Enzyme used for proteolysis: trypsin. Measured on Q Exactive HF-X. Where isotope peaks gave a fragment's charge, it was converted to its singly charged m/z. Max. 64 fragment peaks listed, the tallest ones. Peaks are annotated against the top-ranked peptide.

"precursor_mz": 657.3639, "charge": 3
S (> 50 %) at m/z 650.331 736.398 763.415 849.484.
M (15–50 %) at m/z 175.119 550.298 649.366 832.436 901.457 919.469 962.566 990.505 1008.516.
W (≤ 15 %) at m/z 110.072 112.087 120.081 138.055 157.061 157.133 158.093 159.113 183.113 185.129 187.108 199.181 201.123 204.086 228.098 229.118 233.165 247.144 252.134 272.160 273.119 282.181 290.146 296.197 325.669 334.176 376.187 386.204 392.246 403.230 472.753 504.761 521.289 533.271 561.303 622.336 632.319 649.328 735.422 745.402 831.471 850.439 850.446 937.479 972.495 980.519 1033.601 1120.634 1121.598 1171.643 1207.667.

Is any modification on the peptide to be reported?
Yes, list a TMTpro tag on the N-terminus.

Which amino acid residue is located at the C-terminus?
Arginine, i.e. R.

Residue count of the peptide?
Its length is 15 residues.

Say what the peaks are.
175.119 is y1, 290.146 is y2, 403.230 is y3, 550.298 is y4, 649.366 is y5, 736.398 is y6, 849.484 is y7, 962.566 is y8, 1033.601 is y9, 1120.634 is y10, 1207.667 is y11, 392.246 is b1, 521.289 is b2, 650.331 is b3, 763.415 is b4, 850.446 is b5, 937.479 is b6, 1008.516 is b7, 1121.598 is b8, 158.093 is y1-NH3, 273.119 is y2-NH3, 386.204 is y3-NH3, 533.271 is y4-NH3, 831.471 is y7-H2O, 632.319 is b3-H2O, 745.402 is b4-H2O, 832.436 is b5-H2O, 919.469 is b6-H2O, 990.505 is b7-H2O, 622.336 is a3, 735.422 is a4, 980.519 is a7, 157.133 is int(AL-CO), 159.113 is int(SV-CO), 183.113 is int(LS-H2O), 185.129 is int(AL), 187.108 is int(SV), 201.123 is int(LS), 229.118 is int(LD), 247.144 is int(VF), 272.160 is int(SAL), 334.176 is int(SVF), 376.187 is int(FLD), 112.087 is imm(R-NH3), 120.081 is imm(F)

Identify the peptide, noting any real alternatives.
(+304.21)-SEELSSALLSVFLDR [high]

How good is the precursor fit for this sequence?
From the calculated m/z, 657.3637, an error of +0.3 ppm follows.

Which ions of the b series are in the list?
b1, b2, b3, b4, b5, b6, b7 and b8.

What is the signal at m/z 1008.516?
The peak at m/z 1008.516 belongs to b7, i.e. the first 7 residues (SEELSSA), charge 1+.